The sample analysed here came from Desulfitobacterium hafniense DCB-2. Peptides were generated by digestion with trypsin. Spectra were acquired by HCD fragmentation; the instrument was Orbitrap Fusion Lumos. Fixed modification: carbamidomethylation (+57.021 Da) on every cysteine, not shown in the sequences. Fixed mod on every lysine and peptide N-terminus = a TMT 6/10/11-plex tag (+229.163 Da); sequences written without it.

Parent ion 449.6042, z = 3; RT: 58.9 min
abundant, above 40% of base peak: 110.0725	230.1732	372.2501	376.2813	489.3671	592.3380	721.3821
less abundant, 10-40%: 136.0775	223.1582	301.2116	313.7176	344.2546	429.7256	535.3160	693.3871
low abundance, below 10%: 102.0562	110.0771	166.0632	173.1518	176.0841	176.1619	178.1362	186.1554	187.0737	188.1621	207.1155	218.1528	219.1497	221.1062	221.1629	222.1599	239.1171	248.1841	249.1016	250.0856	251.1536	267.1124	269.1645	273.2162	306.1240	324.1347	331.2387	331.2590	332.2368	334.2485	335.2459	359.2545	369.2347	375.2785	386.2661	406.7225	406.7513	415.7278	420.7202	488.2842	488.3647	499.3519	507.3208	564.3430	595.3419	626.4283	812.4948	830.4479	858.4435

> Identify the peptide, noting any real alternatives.
AAYGEHLK
How sure: 0.99

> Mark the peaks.
imm E: 102.0562
imm H: 110.0725
imm Y: 136.0775
int(GE): 187.0737
int(HL-CO): 223.1582
tag ion: 230.1732
int(EH-CO): 239.1171
int(EH-H2O): 249.1016
int(HL): 251.1536
int(EH): 267.1124
a1+: 273.2162
b1+: 301.2116
int(GEH-H2O): 306.1240
y3++: 313.7176
int(GEH): 324.1347
a2+: 344.2546
y1-NH3+: 359.2545
y4-H2O++: 369.2347
b2+: 372.2501
y1+: 376.2813
y5++: 406.7513
b6-H2O++: 420.7202
b6++: 429.7256
y6++: 488.2842
y2+: 489.3671
a3+: 507.3208
b3+: 535.3160
a4+: 564.3430
b4+: 592.3380
y3+: 626.4283
a5+: 693.3871
b5+: 721.3821
y5+: 812.4948
a6+: 830.4479
b6+: 858.4435

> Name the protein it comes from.
Glucose-1-phosphate thymidylyltransferase (Dhaf_4472, B8FWH6), residues 276 to 283.

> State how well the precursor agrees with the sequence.
Expected m/z 449.5993; deviation +11.0 ppm.